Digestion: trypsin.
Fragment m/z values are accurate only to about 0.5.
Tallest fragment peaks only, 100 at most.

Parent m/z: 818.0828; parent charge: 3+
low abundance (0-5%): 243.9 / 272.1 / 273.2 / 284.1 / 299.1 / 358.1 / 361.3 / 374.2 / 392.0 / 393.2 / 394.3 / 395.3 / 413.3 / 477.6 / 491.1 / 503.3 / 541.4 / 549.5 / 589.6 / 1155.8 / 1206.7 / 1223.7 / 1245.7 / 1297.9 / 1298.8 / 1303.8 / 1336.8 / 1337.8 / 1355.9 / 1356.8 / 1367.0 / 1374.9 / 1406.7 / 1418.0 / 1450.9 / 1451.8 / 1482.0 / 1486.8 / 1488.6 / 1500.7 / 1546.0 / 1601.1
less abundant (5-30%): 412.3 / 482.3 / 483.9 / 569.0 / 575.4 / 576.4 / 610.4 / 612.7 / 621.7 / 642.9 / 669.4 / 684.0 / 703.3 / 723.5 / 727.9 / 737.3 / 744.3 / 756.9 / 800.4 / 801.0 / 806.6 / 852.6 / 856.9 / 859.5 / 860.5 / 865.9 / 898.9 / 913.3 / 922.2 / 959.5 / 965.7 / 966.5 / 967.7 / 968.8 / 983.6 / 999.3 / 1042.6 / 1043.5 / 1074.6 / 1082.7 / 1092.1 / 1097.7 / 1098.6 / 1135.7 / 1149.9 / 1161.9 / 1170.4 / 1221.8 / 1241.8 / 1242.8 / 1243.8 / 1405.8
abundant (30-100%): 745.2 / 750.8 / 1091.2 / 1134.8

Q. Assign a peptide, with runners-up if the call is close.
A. IASPSSITHFNSLMNEIQNNVK[+8.0142]
Est. probability: 99%

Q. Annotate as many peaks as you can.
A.
| m/z | ion |
|---|---|
| 482.3 | y_4 |
| 483.9 | y_8++ |
| 549.5 | y_9++ |
| 610.4 | y_5 |
| 621.7 | b_12++ |
| 669.4 | b_13-H2O++ |
| 723.5 | y_6 |
| 727.9 | y_19+++ |
| 744.3 | b_14++ |
| 750.8 | y_20-H2O+++ |
| 756.9 | y_20+++ |
| 801.0 | b_15++ |
| 852.6 | y_7 |
| 865.9 | b_16++ |
| 898.9 | y_15++ |
| 922.2 | b_17++ |
| 966.5 | y_8 |
| 967.7 | y_8 M+1 |
| 999.3 | y_17++ |
| 1042.6 | y_18++ |
| 1043.5 | b_19++ |
| 1091.2 | y_19++ |
| 1097.7 | y_9 |
| 1098.6 | y_9 M+1 |
| 1134.8 | y_20++ |
| 1149.9 | b_21++ |
| 1170.4 | y_21++ |
| 1355.9 | b_13 |
| 1486.8 | b_14 |

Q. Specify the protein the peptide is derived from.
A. Cell envelope-related transcriptional attenuator (NWMN_2211, A0A0H3KIE3), residues 234 to 255.